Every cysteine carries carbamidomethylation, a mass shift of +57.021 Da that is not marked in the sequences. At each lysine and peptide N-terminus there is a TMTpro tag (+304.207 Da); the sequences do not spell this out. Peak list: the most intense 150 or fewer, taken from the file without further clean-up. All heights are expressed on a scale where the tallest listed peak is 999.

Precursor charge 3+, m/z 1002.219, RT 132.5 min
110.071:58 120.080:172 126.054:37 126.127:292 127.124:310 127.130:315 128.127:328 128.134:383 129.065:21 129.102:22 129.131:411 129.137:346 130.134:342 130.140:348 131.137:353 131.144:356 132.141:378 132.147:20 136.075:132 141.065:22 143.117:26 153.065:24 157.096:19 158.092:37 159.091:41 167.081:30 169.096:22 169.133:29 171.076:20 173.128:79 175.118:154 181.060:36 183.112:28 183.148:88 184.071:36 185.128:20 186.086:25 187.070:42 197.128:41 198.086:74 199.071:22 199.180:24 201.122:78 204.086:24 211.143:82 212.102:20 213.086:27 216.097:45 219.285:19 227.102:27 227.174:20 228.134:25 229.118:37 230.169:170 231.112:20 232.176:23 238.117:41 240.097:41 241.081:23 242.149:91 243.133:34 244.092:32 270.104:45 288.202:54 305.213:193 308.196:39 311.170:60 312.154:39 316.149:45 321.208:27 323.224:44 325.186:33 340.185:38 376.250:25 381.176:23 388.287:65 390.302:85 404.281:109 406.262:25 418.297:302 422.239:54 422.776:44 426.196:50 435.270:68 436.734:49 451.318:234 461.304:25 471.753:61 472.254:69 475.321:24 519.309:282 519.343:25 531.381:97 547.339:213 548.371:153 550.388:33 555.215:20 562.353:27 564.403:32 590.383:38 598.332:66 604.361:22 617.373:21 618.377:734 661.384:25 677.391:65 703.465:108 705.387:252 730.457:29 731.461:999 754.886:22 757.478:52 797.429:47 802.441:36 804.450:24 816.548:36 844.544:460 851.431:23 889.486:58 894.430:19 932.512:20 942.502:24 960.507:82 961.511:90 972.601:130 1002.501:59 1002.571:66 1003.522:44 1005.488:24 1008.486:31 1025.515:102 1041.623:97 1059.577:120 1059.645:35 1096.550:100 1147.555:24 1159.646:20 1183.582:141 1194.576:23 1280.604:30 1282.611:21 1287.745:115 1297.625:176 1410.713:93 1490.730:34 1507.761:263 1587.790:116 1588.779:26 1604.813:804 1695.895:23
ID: LEALLQSIDLPPLNSANNAQYFLR (almost certain)
Monoisotopic mass: 3003.6354 Da | Intensity explained: 73% | Cleavages seen: 19 of 23 | Source protein: Dual E2 ubiquitin-conjugating enzyme/E3 ubiquitin-protein ligase BIRC6 (Birc6, O88738) | Position in protein: 1949-1972 | Species: Mus musculus | Measured neutral mass: 3003.635 Da
Peaks accounted for: 175.118 = y1, 288.202 = y2, 435.270 = y3, 598.332 = y4, 797.429 = y6, 1025.515 = y8, 1096.550 = y9, 1183.582 = y10, 1297.625 = y11, 1410.713 = y12, 1507.761 = y13, 1604.813 = y14, 418.297 = b1, 547.339 = b2, 618.377 = b3, 731.461 = b4, 844.544 = b5, 972.601 = b6, 1287.745 = b9, 158.092 = y1-NH3, 1008.486 = y8-NH3, 1280.604 = y11-NH3, 1490.730 = y13-NH3, 1587.790 = y14-NH3, 1041.623 = b7-H2O, 390.302 = a1, 519.343 = a2, 590.383 = a3, 703.465 = a4, 816.548 = a5, 173.128 = internal SI-CO, 183.112 = internal SI-H2O, 183.148 = internal LP-CO, 185.128 = internal AL, 186.086 = internal AN, 198.086 = internal QS-H2O, 199.180 = internal LL-CO, 201.122 = internal SI, 211.143 = internal LP, 216.097 = internal QS, 227.174 = internal LL, 228.134 = internal LN, 229.118 = internal ID, 242.149 = internal LQ, 308.196 = internal LPP, 316.149 = internal SID, 325.186 = internal PLN, 422.239 = internal PPLN, 120.080 = Imm-F, 136.075 = Imm-Y, 305.213 = tag ion, 126.127 = tag reporter, 127.124 = tag reporter, 127.130 = tag reporter, 128.127 = tag reporter, 128.134 = tag reporter, 129.131 = tag reporter, 129.137 = tag reporter, 130.134 = tag reporter, 130.140 = tag reporter, 131.137 = tag reporter, 131.144 = tag reporter, 132.141 = tag reporter, 132.147 = tag reporter

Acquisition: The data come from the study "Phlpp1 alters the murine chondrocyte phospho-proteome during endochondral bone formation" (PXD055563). Organism: Mus musculus. Conditions of this sample: material: chondrocytes; extract: total protein (unenriched); fraction: 09. Digest: trypsin. Measured on Orbitrap Fusion Lumos.